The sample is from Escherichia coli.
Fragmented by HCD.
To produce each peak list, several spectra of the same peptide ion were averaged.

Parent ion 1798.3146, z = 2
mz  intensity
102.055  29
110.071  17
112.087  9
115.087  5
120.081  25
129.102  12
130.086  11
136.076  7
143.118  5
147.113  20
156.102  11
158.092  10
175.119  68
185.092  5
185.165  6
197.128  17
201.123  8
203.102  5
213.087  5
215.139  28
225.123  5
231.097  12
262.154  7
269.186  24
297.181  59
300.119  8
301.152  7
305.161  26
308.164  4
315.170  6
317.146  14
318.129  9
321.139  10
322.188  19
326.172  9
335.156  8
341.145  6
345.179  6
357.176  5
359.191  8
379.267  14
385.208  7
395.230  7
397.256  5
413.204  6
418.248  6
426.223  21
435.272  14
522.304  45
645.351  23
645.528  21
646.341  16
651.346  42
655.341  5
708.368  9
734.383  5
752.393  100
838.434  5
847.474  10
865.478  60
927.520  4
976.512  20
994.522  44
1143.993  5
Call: HNPEFTMM(+15.99)ELYMAYADYHDLIELTESLFR
Confidence in the match: unlikely, 35%
Runners-up: HNPEFTM(+15.99)MELYMAYADYHDLIELTESLFR (unlikely, 25%); HNPEFTMMELYM(+15.99)AYADYHDLIELTESLFR (unlikely, 25%)
The fragments leave the site open.
Source protein: Lysine--tRNA ligase, heat inducible (lysU, P0A8N5) | Residues: 271-299 | Species: Escherichia coli
Assigned peaks for the first candidate: 752.393 y6; 175.119 y1; 865.478 y7; 522.304 y4; 994.522 y8; 651.346 y5; 102.055 immonium E; 215.139 LT internal; 305.161 y2-NH3; 120.081 immonium F; 976.512 y8-H2O; 322.188 y2; 197.128 LT-H2O internal; 110.071 immonium H; 435.272 y3; 231.097 TE internal; 847.474 y7-H2O; 158.092 y1-NH3; 318.129 TES internal; 112.087 immonium R-NH3; 300.119 TES-H2O internal; 201.123 SL internal; 136.076 immonium Y; 418.248 y3-NH3; 341.145 NPE internal; 734.383 y6-H2O; 213.087 TE-H2O internal; 203.102 TE-CO internal